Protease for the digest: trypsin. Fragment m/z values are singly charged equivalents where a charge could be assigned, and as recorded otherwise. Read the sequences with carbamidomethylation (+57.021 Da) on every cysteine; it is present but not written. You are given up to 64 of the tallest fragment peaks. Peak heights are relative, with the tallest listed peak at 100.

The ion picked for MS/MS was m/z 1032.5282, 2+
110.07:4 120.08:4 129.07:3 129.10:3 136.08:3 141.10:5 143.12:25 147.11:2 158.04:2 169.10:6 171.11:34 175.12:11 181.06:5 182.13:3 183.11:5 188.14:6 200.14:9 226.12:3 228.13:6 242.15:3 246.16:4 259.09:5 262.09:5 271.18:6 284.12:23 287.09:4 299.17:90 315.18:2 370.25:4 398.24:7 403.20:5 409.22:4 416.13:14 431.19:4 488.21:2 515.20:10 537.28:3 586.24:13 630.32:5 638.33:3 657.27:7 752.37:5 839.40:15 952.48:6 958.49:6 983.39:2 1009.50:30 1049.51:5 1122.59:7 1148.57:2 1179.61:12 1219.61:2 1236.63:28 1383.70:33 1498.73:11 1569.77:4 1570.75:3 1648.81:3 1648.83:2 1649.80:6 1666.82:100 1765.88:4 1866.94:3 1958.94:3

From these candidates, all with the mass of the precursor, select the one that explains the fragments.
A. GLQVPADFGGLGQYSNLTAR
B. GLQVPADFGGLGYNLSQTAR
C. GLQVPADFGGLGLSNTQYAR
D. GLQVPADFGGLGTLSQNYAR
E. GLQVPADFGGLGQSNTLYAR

Option C, GLQVPADFGGLGLSNTQYAR.

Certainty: 99%
Fragment ions:
Imm-F: 120.08
Imm-Y: 136.08
internal PA-CO: 141.10
a2: 143.12
internal PA: 169.10
b2: 171.11
y1: 175.12
internal QV-CO: 200.14
internal QV: 228.13
internal LQ: 242.15
y2: 246.16
a3: 271.18
internal PAD: 284.12
b3: 299.17
a4: 370.25
b4: 398.24
y3: 409.22
internal PADF: 431.19
internal PADFG: 488.21
y4: 537.28
y5: 638.33
y6: 752.37
y7: 839.40
y8: 952.48
y9: 1009.50
y10: 1122.59
y11: 1179.61
y12-NH3: 1219.61
y12: 1236.63
y13: 1383.70
y14: 1498.73
y15: 1569.77
y16-H2O: 1648.81
y16-NH3: 1649.80
y16: 1666.82
y17: 1765.88